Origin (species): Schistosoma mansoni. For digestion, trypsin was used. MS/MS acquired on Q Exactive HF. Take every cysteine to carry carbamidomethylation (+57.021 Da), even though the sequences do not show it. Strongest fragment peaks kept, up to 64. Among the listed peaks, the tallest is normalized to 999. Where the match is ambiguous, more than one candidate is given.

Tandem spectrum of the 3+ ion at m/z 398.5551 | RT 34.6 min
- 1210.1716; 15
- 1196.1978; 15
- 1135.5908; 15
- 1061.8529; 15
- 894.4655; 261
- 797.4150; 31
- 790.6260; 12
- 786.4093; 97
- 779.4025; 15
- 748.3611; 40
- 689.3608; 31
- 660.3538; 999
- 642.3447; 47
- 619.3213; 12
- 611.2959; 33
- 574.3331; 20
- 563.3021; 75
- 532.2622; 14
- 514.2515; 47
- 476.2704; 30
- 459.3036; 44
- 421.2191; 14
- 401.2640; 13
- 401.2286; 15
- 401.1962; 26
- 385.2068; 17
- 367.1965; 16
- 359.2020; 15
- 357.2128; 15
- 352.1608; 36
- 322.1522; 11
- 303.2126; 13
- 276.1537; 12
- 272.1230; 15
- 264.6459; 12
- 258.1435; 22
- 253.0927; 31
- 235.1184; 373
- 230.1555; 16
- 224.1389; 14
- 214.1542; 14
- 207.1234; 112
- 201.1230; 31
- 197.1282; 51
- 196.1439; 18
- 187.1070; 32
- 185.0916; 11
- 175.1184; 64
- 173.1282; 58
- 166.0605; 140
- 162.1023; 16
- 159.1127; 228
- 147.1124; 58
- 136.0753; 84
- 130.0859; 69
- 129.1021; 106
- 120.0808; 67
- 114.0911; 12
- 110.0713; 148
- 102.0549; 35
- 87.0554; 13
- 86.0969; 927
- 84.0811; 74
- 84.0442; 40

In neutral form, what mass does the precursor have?
The m/z less the proton mass (1.00728), all multiplied by 3, is 1192.643 Da.

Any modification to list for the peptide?
Nope.

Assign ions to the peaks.
147.11 y1+, 276.15 y2+, 476.27 y4+, 563.30 y5+, 660.35 y6+, 797.42 y7+, 894.47 y8+, 201.12 b2+, 129.10 y1-H2O+, 130.09 y1-NH3+, 258.14 y2-H2O+, 642.34 y6-H2O+, 779.40 y7-H2O+, 173.13 a2+, 159.11 internal-SV-CO, 185.09 internal-PS, 187.11 internal-SV, 197.13 internal-VP, 207.12 internal-PH-CO, 235.12 internal-PH, 272.12 internal-PSS, 322.15 internal-HPS, 385.21 internal-PSSL, 421.22 internal-SVPH, 514.25 internal-PSSLE, 619.32 internal-PHPSSL, 84.04 imm(E-H2O), 84.08 imm(K-NH3), 86.10 imm(L/I), 102.05 imm(E), 110.07 imm(H)

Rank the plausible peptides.
#1 ISVPHPSSLEK | 99%
Probably mixed in: QIIVDHVPDDGVKR [z=4] - 175.12 y1+, 303.21 y2+, 459.30 y4+, 574.33 y5+, 689.36 y6+, 786.41 y7+